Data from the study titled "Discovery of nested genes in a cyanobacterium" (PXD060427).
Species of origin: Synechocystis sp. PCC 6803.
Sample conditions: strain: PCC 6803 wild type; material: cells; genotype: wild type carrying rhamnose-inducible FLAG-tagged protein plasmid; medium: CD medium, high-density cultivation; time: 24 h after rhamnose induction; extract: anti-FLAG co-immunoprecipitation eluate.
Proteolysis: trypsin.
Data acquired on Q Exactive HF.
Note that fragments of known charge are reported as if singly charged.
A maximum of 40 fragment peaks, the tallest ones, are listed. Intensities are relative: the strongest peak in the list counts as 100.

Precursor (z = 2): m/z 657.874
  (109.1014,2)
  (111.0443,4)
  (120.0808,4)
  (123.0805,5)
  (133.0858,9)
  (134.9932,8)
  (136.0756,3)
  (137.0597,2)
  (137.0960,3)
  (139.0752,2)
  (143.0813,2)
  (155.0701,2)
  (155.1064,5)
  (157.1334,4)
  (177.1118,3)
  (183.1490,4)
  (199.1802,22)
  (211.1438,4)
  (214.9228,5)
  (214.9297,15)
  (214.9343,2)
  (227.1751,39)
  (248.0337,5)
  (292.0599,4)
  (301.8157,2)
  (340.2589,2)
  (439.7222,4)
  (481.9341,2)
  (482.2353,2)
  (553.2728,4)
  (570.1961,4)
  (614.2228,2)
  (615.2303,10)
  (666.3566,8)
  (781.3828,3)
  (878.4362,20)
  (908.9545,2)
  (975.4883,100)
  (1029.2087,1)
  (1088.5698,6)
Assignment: LIIPPDLAYGSR
How sure: near certain, 99%
Calculated mass: 1313.7343 Da
Backbone bonds with an ion: 7 of 11
Protein match: Peptidyl-prolyl cis-trans isomerase (ytfC, P73037)
Position in protein: 168-179
Explained peaks:
  (109.1014,2) (?)
  (111.0443,4) (?)
  (120.0808,4) (?)
  (123.0805,5) (?)
  (133.0858,9) (?)
  (134.9932,8) (?)
  (136.0756,3) (imm(Y))
  (137.0597,2) (?)
  (137.0960,3) (?)
  (139.0752,2) (?)
  (143.0813,2) (?)
  (155.0701,2) (?)
  (155.1064,5) (?)
  (157.1334,4) (?)
  (177.1118,3) (?)
  (183.1490,4) (internal IP-CO)
  (199.1802,22) (a_2)
  (211.1438,4) (internal IP)
  (214.9228,5) (?)
  (214.9297,15) (?)
  (214.9343,2) (?)
  (227.1751,39) (b_2)
  (248.0337,5) (?)
  (292.0599,4) (?)
  (301.8157,2) (?)
  (340.2589,2) (b_3)
  (439.7222,4) (y_8²⁺)
  (481.9341,2) (?)
  (482.2353,2) (y_4)
  (553.2728,4) (y_5)
  (570.1961,4) (?)
  (614.2228,2) (?)
  (615.2303,10) (?)
  (666.3566,8) (y_6)
  (781.3828,3) (y_7)
  (878.4362,20) (y_8)
  (908.9545,2) (?)
  (975.4883,100) (y_9)
  (1029.2087,1) (?)
  (1088.5698,6) (y_10)